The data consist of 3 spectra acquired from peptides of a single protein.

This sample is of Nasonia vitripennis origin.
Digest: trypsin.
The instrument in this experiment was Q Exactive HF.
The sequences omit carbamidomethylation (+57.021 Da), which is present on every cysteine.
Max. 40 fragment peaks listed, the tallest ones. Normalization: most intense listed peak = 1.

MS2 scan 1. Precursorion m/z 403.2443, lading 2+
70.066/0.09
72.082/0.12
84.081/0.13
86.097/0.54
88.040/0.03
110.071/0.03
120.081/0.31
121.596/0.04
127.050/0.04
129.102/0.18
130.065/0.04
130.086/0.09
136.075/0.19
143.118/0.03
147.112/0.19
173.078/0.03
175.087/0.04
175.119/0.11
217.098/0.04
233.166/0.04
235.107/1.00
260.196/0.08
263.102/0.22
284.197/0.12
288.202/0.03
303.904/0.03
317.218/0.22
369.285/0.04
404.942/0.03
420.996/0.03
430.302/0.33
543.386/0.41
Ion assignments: {"147.112": "y1 +K", "260.196": "y2 +L", "317.218": "y3 +G", "430.302": "y4 +L", "543.386": "y5 +I", "263.102": "b2 +DF", "129.102": "y1-H2O", "130.086": "y1-NH3", "88.040": "a1", "235.107": "a2", "284.197": "int ILG", "84.081": "imm K-NH3", "86.097": "imm L/I", "120.081": "imm F"}
Peptide matches:
1. DFILGLK | confident, 99%

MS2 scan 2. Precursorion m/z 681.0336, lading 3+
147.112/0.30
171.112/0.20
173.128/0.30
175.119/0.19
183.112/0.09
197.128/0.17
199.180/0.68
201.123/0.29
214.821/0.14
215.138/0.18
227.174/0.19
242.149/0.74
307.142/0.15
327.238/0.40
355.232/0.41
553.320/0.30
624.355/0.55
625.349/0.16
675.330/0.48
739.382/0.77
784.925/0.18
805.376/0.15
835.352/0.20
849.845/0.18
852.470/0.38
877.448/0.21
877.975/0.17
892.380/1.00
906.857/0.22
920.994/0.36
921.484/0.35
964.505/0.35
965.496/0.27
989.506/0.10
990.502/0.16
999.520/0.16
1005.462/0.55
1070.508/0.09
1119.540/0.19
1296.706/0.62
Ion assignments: {"175.119": "y1 +R", "553.320": "y5", "624.355": "y6 +A", "739.382": "y7 +D", "852.470": "y8 +I", "999.520": "y9 +F", "1296.706": "y12 +PSL", "784.925": "y15^2 +GSK", "920.994": "y19^2", "964.505": "y20^2 +S", "201.123": "b2 +IS", "183.112": "b2-H2O", "173.128": "a2", "242.149": "int AGI"}
Peptide matches:
1. ISSGGAGSKPSLFIDAGIHAR | confident, 99%

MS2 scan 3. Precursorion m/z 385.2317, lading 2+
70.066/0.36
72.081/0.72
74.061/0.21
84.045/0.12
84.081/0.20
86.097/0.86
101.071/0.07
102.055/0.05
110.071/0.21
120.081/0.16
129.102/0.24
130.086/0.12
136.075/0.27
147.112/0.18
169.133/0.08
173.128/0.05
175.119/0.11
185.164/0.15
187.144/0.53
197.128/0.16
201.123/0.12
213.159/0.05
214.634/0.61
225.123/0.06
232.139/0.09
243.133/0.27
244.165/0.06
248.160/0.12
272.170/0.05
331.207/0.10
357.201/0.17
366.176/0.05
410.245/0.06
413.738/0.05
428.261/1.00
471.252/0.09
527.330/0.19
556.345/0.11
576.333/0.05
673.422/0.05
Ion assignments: {"175.119": "y1 +R", "232.139": "y2 +G", "331.207": "y3 +V", "428.261": "y4 +P", "214.634": "y4^2", "527.330": "y5 +V", "243.133": "b2 +EI", "225.123": "b2-H2O", "102.055": "a1", "169.133": "int VP-CO", "185.164": "int IV-CO", "197.128": "int VP", "213.159": "int IV", "70.066": "imm P", "72.081": "imm V", "84.045": "imm E-H2O", "86.097": "imm L/I"}
Peptide matches:
1. EIVPVGR | confident, 99%

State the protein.
Peptidase M14 domain-containing protein (A0A7M7G0U2).

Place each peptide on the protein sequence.
ISSGGAGSKPSLFIDAGIHAR (168-188), DFILGLK (296-302), EIVPVGR (400-406).

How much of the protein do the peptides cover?
35 of 428 amino acid residues (8%).